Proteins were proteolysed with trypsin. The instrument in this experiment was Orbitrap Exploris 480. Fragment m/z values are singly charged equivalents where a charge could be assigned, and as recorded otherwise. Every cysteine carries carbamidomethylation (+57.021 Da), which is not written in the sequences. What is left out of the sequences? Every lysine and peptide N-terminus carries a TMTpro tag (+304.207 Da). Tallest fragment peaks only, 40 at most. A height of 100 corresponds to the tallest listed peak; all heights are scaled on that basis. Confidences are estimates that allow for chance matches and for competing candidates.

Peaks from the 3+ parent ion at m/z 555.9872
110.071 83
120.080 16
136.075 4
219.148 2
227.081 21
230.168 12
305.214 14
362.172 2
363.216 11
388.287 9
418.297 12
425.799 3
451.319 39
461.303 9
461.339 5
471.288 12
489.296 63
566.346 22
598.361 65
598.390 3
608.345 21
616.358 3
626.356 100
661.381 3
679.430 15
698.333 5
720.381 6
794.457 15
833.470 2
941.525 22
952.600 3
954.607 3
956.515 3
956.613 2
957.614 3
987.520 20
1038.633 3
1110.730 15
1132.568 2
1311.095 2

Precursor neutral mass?
It comes to 1664.940 Da, via (m/z − 1.00728) × 3.

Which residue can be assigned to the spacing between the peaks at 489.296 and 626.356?
Here the gap is 137.060, a match for histidine (H) with its residue mass of 137.059.

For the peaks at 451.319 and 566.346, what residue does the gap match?
Difference 115.027, in line with aspartate (D) (residue mass 115.027).

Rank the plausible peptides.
{"PSHVFDLDK": 0.99}

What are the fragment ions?
- y1, 451.319
- y2, 566.346
- y3, 679.430
- y4, 794.457
- y5, 941.525
- b2, 489.296
- b3, 626.356
- b4 2+, 363.216
- b6, 987.520
- b2-H2O, 471.288
- b3-H2O, 608.345
- a2, 461.303
- a3, 598.361
- parent 2+, 833.470
- internal VFD, 362.172
- imm. H, 110.071
- imm. F, 120.080
- tag ion, 305.214

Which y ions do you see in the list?
y1, y2, y3, y4 and y5.

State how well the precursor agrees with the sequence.
Calculated m/z 555.9867 implies an error of +0.9 ppm.

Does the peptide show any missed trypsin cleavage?
No missed cleavages.